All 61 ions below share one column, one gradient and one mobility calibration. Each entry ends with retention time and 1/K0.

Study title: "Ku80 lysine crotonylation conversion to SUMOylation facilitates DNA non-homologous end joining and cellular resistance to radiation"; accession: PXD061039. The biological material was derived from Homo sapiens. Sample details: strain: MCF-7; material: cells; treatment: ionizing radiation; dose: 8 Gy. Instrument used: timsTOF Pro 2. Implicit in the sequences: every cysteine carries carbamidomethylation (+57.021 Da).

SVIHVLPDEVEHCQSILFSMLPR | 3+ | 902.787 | 76.3 min | 1.048
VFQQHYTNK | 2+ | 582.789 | 0.1 min | 0.900
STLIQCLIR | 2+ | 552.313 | 48.5 min | 0.910
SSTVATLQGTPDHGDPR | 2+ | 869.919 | 10.4 min | 1.140
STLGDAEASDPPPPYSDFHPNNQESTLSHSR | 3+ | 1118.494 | 32.1 min | 1.168
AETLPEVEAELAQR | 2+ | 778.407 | 46.5 min | 1.065
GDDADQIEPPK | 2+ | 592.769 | 9.6 min | 0.935
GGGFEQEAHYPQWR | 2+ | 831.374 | 25.4 min | 1.086
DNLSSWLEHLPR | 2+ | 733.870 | 63.7 min | 1.041
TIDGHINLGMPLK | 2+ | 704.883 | 39.6 min | 1.011
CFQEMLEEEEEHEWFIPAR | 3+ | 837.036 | 69.9 min | 1.066
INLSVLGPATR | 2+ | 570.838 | 41.3 min | 0.906
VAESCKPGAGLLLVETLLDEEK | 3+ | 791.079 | 78.1 min | 0.953
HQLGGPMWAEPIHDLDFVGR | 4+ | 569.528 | 61.1 min | 0.861
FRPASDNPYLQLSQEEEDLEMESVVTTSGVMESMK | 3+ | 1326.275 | 82.6 min | 1.210
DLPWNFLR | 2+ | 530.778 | 70.8 min | 0.861
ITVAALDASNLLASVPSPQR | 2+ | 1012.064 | 72.8 min | 1.269
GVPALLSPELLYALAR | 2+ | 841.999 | 85.1 min | 1.115
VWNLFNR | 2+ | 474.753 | 42.9 min | 0.811
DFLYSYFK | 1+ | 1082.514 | 57.8 min | 1.281
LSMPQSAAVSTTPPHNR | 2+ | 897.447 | 19.1 min | 1.145
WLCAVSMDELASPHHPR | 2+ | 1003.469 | 38.5 min | 1.302
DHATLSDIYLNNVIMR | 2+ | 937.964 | 59.3 min | 1.150
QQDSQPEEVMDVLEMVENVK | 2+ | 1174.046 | 83.0 min | 1.280
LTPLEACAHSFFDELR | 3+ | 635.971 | 68.0 min | 0.842
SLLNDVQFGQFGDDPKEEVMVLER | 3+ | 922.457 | 73.8 min | 1.012
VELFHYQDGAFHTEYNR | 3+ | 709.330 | 35.7 min | 0.968
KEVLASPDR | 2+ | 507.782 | 3.7 min | 0.824
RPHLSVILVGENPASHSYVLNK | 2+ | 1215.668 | 35.1 min | 1.338
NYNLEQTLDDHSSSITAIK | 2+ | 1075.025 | 43.3 min | 1.212
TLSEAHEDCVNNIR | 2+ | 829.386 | 9.7 min | 1.076
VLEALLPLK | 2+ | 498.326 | 55.6 min | 0.852
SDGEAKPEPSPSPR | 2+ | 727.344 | 4.2 min | 0.978
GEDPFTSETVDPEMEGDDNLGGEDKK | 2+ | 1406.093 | 42.0 min | 1.333
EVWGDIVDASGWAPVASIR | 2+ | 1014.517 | 78.6 min | 1.217
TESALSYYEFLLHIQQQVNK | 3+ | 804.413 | 76.9 min | 0.990
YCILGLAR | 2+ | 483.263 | 38.2 min | 0.854
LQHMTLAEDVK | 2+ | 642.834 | 15.4 min | 0.975
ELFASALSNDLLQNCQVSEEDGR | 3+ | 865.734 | 68.1 min | 0.971
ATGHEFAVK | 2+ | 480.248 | 2.1 min | 0.837
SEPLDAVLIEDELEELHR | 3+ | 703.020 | 75.6 min | 0.934
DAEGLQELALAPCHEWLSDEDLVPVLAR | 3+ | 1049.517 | 82.7 min | 1.100
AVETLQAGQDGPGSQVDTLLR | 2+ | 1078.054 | 48.7 min | 1.219
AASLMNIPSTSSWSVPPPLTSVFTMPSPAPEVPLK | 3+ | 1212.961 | 87.4 min | 1.149
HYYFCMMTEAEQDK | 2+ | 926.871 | 34.3 min | 1.140
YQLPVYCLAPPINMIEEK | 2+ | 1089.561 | 78.7 min | 1.248
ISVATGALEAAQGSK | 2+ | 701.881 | 27.5 min | 0.988
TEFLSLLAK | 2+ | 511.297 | 54.6 min | 0.866
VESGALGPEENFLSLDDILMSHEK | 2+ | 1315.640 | 78.5 min | 1.346
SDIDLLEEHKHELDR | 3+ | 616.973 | 21.2 min | 0.878
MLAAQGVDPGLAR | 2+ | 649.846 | 29.2 min | 0.967
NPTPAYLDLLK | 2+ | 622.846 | 53.5 min | 0.939
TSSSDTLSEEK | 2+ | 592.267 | 0.9 min | 0.881
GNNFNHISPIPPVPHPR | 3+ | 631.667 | 28.5 min | 0.850
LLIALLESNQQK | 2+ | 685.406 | 54.9 min | 1.026
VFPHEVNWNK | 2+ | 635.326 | 19.6 min | 0.943
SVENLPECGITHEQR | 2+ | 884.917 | 16.5 min | 1.112
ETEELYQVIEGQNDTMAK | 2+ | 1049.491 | 49.7 min | 1.191
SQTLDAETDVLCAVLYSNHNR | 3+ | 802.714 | 63.6 min | 1.041
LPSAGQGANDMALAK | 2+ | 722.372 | 22.6 min | 1.065
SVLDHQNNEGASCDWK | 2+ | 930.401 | 14.2 min | 1.092